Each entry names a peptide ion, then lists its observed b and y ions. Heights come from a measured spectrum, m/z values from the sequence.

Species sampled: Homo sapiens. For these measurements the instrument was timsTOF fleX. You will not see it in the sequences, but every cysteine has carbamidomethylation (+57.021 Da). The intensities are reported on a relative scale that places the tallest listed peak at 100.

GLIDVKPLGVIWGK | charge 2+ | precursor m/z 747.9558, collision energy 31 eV
284.197 : 29 [b3] | 390.214 : 42 [y3]
399.224 : 50 [b4] | 498.292 : 20 [b5]
626.387 : 96 [b6] | 659.388 : 47 [y6]
772.472 : 38 [y7] | 869.524 : 100 [y8]
893.545 : 8 [b9] | 992.614 : 43 [b10]
997.619 : 45 [y9] | 1096.688 : 43 [y10]
1105.698 : 37 [b11] | 1211.715 : 34 [y11]
1348.799 : 26 [b13]

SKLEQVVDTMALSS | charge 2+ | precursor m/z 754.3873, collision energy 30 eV
306.166 : 82 [y3] | 377.203 : 54 [y4]
586.320 : 47 [b5] | 609.291 : 64 [y6]
685.388 : 56 [b6] | 724.318 : 76 [y7]
784.456 : 27 [b7] | 823.387 : 100 [y8]
899.483 : 89 [b8] | 922.455 : 58 [y9]
1000.531 : 49 [b9] | 1050.514 : 60 [y10]
1131.571 : 71 [b10] | 1202.609 : 81 [b11]
1315.693 : 31 [b12]

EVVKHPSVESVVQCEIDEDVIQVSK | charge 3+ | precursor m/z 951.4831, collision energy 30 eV
333.213 : 100 [y3] | 788.451 : 46 [y7]
917.494 : 52 [y8] | 1032.521 : 56 [y9]
1191.637 : 28 [b11] | 1310.152 : 52 [b23^2+]

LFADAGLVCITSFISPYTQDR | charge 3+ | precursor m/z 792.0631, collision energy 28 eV
390.188 : 79 [y6^2+] | 418.204 : 91 [y3]
433.704 : 68 [y7^2+] | 518.261 : 31 [b5]
575.282 : 52 [b6] | 657.820 : 46 [y11^2+]
682.315 : 68 [y5] | 688.366 : 84 [b7]
779.368 : 37 [y6] | 787.435 : 57 [b8]
866.400 : 100 [y7] | 928.964 : 73 [y16^2+]
947.466 : 66 [b9] | 979.484 : 23 [y8]
1021.996 : 12 [y18^2+] | 1126.553 : 68 [y9]
1213.585 : 82 [y10] | 1248.629 : 60 [b12]
1314.632 : 23 [y11] | 1395.698 : 52 [b13]

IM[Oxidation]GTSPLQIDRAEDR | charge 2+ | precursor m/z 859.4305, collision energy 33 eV
419.188 : 39 [y3] | 419.196 : 100 [b4]
646.327 : 49 [y5] | 844.423 : 97 [b8]
874.438 : 12 [y7] | 1072.534 : 28 [b10]
1299.665 : 6 [y11] | 1299.673 : 29 [b12]

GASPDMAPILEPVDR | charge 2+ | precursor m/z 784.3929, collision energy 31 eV
389.214 : 21 [y3] | 486.267 : 28 [y4]
559.218 : 21 [b6] | 615.310 : 16 [y5]
630.255 : 100 [b7] | 728.394 : 15 [y6]
840.392 : 19 [b9] | 841.478 : 12 [y7]
938.531 : 58 [y8] | 953.476 : 17 [b10]
1009.568 : 11 [y9] | 1082.519 : 25 [b11]
1140.608 : 15 [y10] | 1255.635 : 15 [y11]
1278.640 : 4 [b13] | 1352.688 : 7 [y12]

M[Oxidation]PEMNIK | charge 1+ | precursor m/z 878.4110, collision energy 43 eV
505.179 : 35 [b4] | 505.280 : 78 [y4]
619.221 : 50 [b5] | 634.323 : 48 [y5]
732.305 : 100 [b6]

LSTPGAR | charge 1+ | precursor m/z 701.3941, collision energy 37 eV
201.123 : 76 [b2] | 399.224 : 29 [b4]
501.278 : 100 [y5] | 527.282 : 25 [b6]
588.310 : 13 [y6]